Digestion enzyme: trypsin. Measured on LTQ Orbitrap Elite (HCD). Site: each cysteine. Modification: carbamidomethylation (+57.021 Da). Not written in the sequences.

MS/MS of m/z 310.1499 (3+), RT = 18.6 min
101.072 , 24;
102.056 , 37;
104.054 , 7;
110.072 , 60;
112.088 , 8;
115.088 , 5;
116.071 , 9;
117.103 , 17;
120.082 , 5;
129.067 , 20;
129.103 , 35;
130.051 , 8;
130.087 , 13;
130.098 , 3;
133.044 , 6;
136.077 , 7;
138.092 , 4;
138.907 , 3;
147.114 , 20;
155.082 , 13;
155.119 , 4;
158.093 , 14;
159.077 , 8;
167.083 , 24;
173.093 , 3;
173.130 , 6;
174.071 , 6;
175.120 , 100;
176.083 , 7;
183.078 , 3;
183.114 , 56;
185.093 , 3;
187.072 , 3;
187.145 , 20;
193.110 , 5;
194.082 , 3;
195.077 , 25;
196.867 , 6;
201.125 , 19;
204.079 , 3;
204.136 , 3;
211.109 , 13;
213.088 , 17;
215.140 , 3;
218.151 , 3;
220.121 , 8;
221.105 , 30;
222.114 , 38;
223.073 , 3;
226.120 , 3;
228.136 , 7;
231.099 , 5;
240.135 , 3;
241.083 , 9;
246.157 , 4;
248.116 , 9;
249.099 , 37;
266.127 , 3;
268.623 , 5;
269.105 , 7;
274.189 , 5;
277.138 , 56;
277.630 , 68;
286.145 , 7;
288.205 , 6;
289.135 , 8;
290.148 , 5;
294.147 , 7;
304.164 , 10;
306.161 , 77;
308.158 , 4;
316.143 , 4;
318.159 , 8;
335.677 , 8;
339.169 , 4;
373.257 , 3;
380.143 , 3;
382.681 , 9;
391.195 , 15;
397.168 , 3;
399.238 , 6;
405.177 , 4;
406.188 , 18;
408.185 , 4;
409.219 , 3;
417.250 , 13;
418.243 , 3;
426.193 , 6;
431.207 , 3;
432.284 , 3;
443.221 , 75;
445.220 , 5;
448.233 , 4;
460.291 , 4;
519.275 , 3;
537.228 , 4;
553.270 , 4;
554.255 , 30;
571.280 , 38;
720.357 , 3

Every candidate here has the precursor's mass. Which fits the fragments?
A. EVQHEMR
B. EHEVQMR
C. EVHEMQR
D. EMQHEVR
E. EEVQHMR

EEVQHMR, labeled E. Tally of matched b and y ions: 2 for A, 3 for B, 2 for C, 2 for D and 7 for E.

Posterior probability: 99%
Annotation:
m/z 175.120: y1
m/z 306.161: y2
m/z 443.221: y3
m/z 222.114: y3 2+
m/z 571.280: y4
m/z 286.145: y4 2+
m/z 335.677: y5 2+
m/z 158.093: y1-NH3
m/z 289.135: y2-NH3
m/z 426.193: y3-NH3
m/z 553.270: y4-H2O
m/z 554.255: y4-NH3
m/z 277.630: y4-NH3 2+
m/z 391.195: y6-H2O 2+
m/z 241.083: b2-H2O
m/z 102.056: a1
m/z 231.099: a2
m/z 228.136: VQ internal
m/z 266.127: QH internal
m/z 397.168: QHM internal
m/z 101.072: imm. Q
m/z 104.054: imm. M
m/z 110.072: imm. H
m/z 112.088: imm. R-NH3